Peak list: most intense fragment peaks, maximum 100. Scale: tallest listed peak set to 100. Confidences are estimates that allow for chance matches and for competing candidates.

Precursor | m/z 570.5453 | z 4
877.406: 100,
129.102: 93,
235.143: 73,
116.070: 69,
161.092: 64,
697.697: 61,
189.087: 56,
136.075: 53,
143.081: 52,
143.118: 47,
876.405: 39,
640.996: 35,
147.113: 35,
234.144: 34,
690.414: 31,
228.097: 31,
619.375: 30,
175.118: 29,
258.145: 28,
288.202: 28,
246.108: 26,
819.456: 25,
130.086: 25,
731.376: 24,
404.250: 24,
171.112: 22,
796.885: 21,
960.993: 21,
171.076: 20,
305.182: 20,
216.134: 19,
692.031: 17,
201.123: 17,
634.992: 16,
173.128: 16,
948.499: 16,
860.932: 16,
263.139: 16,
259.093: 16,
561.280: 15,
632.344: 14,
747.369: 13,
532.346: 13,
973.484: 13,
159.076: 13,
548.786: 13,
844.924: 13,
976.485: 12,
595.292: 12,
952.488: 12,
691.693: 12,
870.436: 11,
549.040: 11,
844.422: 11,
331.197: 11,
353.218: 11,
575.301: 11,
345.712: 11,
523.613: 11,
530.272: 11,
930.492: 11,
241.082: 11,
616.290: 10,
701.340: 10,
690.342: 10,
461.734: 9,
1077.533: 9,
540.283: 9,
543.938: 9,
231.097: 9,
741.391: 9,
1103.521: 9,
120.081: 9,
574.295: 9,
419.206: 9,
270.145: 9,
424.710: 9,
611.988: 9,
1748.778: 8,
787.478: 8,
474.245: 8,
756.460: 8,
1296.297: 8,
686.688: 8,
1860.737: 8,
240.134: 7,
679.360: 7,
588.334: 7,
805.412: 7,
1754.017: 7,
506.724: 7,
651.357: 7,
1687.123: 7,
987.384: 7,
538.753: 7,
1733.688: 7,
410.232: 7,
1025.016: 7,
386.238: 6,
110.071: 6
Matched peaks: y1-H2O+ 129.10, a2+ 161.09, y19+++ 697.70, b2+ 189.09, y17+++ 641.00, y1+ 147.11, y2+ 234.14, y7+ 690.41, b3-H2O+ 228.10, y6+ 619.38, int GLS 258.15, b3+ 246.11, y8+ 819.46, y1-NH3+ 130.09, y20+++ 731.38, y4+ 404.25, y14++ 796.89, y17++ 960.99, b2-H2O+ 171.08, y3+ 305.18, y2-H2O+ 216.13, y9+ 948.50, y15++ 860.93, y5+ 532.35, y20++++ 548.79, y20++++ isotope 549.04, y7++ 345.71, y10-H2O++ 530.27, y9-H2O+ 930.49, y10+ 1077.53, y15+++ 574.30, y16+++ 611.99, int GLS-H2O 240.13, y8++ 410.23, y4-H2O+ 386.24
Peptide call: STGLSLKKEEEEEEASKVASK
Confidence in the match: very strong, 99%
Also possible: none found
Molecular formula: C95H163N25O39
Calculated mass: 2278.1540 Da
Error: -0.8 ppm
Protein match: Alpha-internexin (INA, Q16352)
Taxon: Homo sapiens
Measured neutral mass: 2278.152 Da
Order not fixed by the main ion series: K8-E11

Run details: Organism: Homo sapiens. Experimental condition: clinical group: histologically normal; time: adult; material: frontal cortex; extract: basic reversed-phase peptide fractionation; method: basic reversed-phase fractionation, LTQ Orbitrap Elite; fraction: 07. Note that fragmentation was by HCD.